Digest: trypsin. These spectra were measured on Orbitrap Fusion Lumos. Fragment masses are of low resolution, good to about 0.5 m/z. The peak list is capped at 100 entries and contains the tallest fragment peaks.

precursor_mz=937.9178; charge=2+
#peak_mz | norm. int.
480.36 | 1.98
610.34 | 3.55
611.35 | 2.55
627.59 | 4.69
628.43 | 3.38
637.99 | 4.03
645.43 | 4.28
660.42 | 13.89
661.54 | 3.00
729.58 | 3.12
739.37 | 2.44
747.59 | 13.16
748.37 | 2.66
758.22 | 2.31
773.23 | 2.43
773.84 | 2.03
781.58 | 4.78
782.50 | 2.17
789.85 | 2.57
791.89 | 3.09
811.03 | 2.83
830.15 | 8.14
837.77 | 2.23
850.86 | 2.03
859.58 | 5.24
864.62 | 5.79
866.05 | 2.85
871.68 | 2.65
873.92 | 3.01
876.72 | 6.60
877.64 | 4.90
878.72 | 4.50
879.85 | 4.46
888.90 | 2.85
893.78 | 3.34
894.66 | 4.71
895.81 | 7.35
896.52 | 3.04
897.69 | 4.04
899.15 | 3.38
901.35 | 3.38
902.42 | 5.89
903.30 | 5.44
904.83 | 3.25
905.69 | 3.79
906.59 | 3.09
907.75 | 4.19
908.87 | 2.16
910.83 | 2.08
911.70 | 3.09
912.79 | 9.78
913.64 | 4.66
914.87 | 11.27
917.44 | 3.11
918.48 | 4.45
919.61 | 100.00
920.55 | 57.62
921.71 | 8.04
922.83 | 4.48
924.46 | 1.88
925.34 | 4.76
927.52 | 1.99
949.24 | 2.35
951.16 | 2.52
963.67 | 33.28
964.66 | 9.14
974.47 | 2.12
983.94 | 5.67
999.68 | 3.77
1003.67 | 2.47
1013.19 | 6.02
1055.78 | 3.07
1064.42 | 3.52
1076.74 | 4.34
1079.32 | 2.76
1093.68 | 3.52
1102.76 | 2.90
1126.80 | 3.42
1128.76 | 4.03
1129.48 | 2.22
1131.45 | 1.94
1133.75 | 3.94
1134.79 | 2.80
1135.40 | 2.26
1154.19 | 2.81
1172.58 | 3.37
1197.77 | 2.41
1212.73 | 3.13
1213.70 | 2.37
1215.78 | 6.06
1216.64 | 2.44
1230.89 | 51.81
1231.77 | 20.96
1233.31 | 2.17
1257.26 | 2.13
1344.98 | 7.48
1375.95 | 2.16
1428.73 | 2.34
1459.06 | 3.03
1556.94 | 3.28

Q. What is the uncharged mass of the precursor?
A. 1873.821 Da = 2 × (m/z − 1.00728).

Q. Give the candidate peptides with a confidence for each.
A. ESAENNPGLSESPDEATK, 99%

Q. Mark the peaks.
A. b6-H2O (627.59), b6 (645.43), y6 (660.42), y6 isotope (661.54), y7-H2O (729.58), y7 (747.59), b8-H2O (781.58), y16++ (830.15), y8-NH3 (859.58), y8 (876.72), b9-H2O (894.66), b9 (912.79), b9 isotope (913.64), y9 (963.67), y9 isotope (964.66), b10 (999.68), y10 (1076.74), b11 (1128.76), y11 (1133.75), y11 isotope (1134.79), b12-H2O (1197.77), b12 (1215.78), b12 isotope (1216.64), y12 (1230.89), y12 isotope (1231.77), y13 (1344.98), y14 (1459.06), b15 (1556.94)